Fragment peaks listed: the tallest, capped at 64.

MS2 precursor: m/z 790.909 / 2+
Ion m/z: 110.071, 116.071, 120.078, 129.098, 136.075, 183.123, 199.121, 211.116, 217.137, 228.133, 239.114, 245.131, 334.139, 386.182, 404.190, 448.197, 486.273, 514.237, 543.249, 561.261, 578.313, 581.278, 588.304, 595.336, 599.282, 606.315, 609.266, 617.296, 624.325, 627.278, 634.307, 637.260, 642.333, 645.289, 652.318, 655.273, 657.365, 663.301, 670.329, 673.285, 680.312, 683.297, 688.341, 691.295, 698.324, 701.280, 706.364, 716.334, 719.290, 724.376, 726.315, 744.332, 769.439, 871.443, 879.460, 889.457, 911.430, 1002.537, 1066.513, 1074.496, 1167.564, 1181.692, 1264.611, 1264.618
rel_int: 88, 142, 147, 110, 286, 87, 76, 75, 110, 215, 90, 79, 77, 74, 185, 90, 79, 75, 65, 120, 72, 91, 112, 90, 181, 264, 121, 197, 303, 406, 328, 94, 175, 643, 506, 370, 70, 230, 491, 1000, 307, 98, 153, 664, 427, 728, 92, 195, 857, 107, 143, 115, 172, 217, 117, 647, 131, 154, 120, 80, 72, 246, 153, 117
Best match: LNTSYIPFLQHTF [75%]; alternatively anything else [25%]
Measured neutral mass: 1579.803 Da
Annotation: y3 at 404.190, y7 at 889.457, y8 at 1002.537, b2 at 228.133, y3-H2O at 386.182, y4-H2O at 514.237, y7-H2O at 871.443, b5-H2O at 561.261, immonium H at 110.071, immonium F at 120.078, immonium Y at 136.075

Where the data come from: Enzymatic digestion was performed using trypsin.